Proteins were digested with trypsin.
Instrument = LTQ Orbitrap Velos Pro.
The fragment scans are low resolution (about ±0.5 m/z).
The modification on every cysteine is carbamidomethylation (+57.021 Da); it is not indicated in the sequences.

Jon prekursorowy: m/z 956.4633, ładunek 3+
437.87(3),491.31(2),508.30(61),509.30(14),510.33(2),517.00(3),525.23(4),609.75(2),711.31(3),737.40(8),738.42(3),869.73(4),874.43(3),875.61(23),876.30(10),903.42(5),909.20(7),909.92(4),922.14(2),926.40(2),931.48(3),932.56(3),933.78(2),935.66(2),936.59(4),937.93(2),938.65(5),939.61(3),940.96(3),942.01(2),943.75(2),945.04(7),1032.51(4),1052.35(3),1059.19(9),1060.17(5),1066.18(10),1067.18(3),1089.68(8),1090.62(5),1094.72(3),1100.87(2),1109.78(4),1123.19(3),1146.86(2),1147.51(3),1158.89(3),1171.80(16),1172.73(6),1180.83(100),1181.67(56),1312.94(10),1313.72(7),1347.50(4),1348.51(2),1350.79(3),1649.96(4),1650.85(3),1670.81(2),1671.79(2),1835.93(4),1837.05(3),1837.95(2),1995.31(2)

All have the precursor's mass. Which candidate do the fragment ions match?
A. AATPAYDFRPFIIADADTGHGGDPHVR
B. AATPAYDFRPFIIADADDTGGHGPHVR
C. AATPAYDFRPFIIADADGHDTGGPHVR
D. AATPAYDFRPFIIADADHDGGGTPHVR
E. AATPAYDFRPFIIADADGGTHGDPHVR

AATPAYDFRPFIIADADTGHGGDPHVR, choice A.

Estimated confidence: near certain
Matched peaks: {"437.87": "y8²⁺", "491.31": "y4-NH3", "508.30": "y4", "509.30": "y4 iso1", "737.40": "y7", "738.42": "y7 iso1", "874.43": "y8", "875.61": "y24³⁺", "931.48": "y9", "937.93": "y18²⁺", "1032.51": "y10", "1066.18": "b20²⁺", "1089.68": "y20²⁺", "1094.72": "b21²⁺", "1123.19": "b22²⁺", "1147.51": "y11", "1171.80": "b23-H2O²⁺", "1180.83": "b23²⁺", "1312.94": "y24²⁺", "1350.79": "b12", "1649.96": "b15", "1650.85": "b15 iso1", "1835.93": "b17", "1837.05": "b17 iso1"}